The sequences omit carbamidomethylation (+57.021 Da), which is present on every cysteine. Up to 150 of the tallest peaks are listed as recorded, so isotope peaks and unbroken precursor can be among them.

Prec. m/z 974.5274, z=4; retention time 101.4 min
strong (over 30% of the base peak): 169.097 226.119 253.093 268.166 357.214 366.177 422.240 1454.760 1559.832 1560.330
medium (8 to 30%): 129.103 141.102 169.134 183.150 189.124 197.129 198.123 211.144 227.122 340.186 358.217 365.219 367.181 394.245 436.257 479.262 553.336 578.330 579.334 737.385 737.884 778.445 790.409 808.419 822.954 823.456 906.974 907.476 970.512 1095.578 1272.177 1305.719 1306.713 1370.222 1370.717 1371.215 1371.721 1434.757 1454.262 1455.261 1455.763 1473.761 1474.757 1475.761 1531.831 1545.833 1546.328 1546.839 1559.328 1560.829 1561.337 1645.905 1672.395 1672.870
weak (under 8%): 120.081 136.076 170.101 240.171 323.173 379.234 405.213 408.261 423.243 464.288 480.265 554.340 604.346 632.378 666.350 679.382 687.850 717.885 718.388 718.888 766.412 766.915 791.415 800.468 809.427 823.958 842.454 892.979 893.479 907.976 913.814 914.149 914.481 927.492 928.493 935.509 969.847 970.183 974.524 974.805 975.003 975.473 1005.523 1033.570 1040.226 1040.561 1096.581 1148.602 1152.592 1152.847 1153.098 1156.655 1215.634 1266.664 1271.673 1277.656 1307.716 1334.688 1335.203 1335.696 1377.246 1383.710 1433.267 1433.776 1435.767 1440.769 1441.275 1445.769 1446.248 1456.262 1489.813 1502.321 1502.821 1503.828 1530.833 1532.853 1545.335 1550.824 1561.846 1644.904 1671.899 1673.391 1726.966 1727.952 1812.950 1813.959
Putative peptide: DHILVTEPKDEPVPLEPTSDVRSLAPAPLPQPVPAVA
Reliability: 0.99
Modifications: none; Mass error: +0.7 ppm; Explained intensity: 74%; Bonds covered: 19 of 36; Residues whose order the peaks leave open: D1-H2, P8-K9, E11-P12, P14-L15, P17-L24, P26-A27, P28-L29, P30-Q31, P32-V33, P34-A35, V36-A37
Identified fragments: 189.124: y2, 357.214: y4, 553.336: y6, 778.445: y8, 253.093: b2, 366.177: b3, 479.262: b4, 578.330: b5, 679.382: b6, 808.419: b7, 1033.570: b9, 1148.602: b10, 687.850: b12++, 1473.761: b13, 737.385: b13++, 842.454: b15++, 1812.950: b16, 906.974: b16++, 1334.688: b24++, 1370.222: b25++, 913.814: b25+++, 1454.262: b27++, 969.847: b27+++, 1559.328: b29++, 1671.899: b31++, 790.409: b7-H2O, 1550.824: b29-NH3++, 1445.769: a13, 974.524: precursor++++, 141.102: internal AP-CO, 169.097: internal AP, 169.134: internal PV-CO, 183.150: internal PL-CO, 197.129: internal PV, 198.123: internal PQ-CO, 211.144: internal PL, 226.119: internal PQ, 268.166: internal VPA, 323.173: internal PQP, 340.186: internal PLE, 365.219: internal PVPA, 379.234: internal PAPL, 422.240: internal PQPV, 436.257: internal PLPQ, 464.288: internal PVPAV, 604.346: internal PAPLPQ, 632.378: internal PLPQPV, 666.350: internal PKDEPV, 170.101: internal AP iso1, 227.122: internal PQ iso1, 358.217: y4 iso1, 367.181: b3 iso1, 423.243: internal PQPV iso1, 480.265: b4 iso1, 554.340: y6 iso1, 579.334: b5 iso1, 737.884: b13++ iso1, 791.415: b7-H2O iso1, 809.427: b7 iso1, 907.476: b16++ iso1, 907.976: b16++ iso2, 914.149: b25+++ iso1, 914.481: b25+++ iso2, 970.183: b27+++ iso1, 970.512: b27+++ iso2, 1370.717: b25++ iso1, 1371.215: b25++ iso2, 1371.721: b25++ iso3, 1454.760: b27++ iso1, 1455.261: b27++ iso2, 1455.763: b27++ iso3, 1474.757: b13 iso1, 1475.761: b13 iso2, 1559.832: b29++ iso1, 1560.330: b29++ iso2, 1560.829: b29++ iso3, 1672.395: b31++ iso1, 1813.959: b16 iso1

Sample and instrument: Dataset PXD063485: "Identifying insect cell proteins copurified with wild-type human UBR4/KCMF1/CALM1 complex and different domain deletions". Organism: Trichoplusia ni. Experimental condition: strain: High Five cells; material: purified recombinant human UBR4/KCMF1/CALM1 complex with copurified insect proteins; extract: HisTrap affinity and size-exclusion purification. Protease used: Asp-N. Tandem mass spectra were obtained on Orbitrap Exploris 480 by means of HCD fragmentation.